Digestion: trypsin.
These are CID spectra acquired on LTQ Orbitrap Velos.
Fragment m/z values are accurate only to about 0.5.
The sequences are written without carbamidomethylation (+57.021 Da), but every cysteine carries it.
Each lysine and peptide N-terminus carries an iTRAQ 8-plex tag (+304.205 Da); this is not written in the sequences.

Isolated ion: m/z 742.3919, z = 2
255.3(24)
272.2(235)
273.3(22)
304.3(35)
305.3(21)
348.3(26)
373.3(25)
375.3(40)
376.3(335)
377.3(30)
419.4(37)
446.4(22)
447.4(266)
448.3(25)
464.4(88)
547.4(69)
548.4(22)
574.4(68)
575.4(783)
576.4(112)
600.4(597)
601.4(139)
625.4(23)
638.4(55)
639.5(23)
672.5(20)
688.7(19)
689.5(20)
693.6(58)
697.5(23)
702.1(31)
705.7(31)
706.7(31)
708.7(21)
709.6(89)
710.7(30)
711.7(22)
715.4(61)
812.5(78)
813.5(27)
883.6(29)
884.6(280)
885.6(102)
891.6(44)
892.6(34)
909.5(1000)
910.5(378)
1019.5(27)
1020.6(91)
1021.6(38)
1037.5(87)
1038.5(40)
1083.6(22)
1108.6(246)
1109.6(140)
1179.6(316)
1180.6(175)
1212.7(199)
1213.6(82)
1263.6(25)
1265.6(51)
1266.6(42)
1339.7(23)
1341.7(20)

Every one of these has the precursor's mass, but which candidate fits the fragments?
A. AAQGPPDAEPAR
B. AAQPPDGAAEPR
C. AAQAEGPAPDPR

B (AAQPPDGAAEPR). Per candidate, the matched b and y ions number 6 for A, 14 for B and 10 for C.

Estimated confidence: 99%
Identified fragments:
- y_2-NH3, 255.3
- y_2, 272.2
- a_1, 348.3
- b_1, 376.3
- b_1 isotope, 377.3
- a_2, 419.4
- b_2, 447.4
- b_2 isotope, 448.3
- a_3, 547.4
- b_3, 575.4
- b_3 isotope, 576.4
- y_6, 600.4
- y_6 isotope, 601.4
- b_4, 672.5
- y_7-H2O, 697.5
- y_7, 715.4
- y_8, 812.5
- y_8 isotope, 813.5
- b_6, 884.6
- b_6 isotope, 885.6
- y_9-H2O, 891.6
- y_9, 909.5
- y_9 isotope, 910.5
- y_10-H2O, 1019.5
- y_10-NH3, 1020.6
- y_10-NH3 isotope, 1021.6
- y_10, 1037.5
- y_10 isotope, 1038.5
- b_9, 1083.6
- y_11, 1108.6
- y_11 isotope, 1109.6
- b_10, 1212.7
- b_10 isotope, 1213.6